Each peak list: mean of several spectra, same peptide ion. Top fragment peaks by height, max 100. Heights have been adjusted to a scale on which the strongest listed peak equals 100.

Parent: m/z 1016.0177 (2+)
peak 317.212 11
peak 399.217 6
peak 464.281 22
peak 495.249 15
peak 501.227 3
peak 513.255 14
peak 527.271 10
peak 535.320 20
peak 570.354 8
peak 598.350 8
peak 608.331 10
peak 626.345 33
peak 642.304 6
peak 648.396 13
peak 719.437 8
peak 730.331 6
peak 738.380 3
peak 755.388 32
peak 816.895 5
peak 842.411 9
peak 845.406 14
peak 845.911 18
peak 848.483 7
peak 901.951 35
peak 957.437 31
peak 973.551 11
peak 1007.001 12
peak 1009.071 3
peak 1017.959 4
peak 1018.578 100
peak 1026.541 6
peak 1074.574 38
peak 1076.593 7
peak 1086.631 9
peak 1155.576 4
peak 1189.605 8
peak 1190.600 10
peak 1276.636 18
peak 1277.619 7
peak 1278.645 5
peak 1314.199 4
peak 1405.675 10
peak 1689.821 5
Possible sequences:
- EVIGGGLESDPEEALAFLGK (confidence 0.99)
PTMs: none
Calculated monoisotopic mass: 2030.0208 Da
Explained intensity: 69%
Bonds covered: 14 of 19
Order not shown by the fragments: E1-V2, P11-E12, L18-K20
Interpreted peaks:
y3+ +LGK 317.21
y4+ +F 464.28
y5+ +A 535.32
y6+ +L 648.40
y7+ +A 719.44
y8+ +E 848.48
y10+ +PE 1074.57
y11+ +D 1189.61
y12+ +S 1276.64
y13+ +E 1405.68
y16++ +GGL 816.90
y17+ +G 1689.82
y17++ 845.41
y18++ +I 901.95
b4+ 399.22
b6+ +GG 513.26
b7+ +L 626.35
b8+ +E 755.39
b9+ +S 842.41
b10+ +D 957.44
b6-H2O+ 495.25
b7-H2O+ 608.33
a7+ 598.35
parent-H2O++ 1007.00
y17++ isotope 845.91
y11+ isotope 1190.60
y12+ isotope 1277.62

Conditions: The sample analysed here came from Zea mays. How were the ions fragmented? By CID.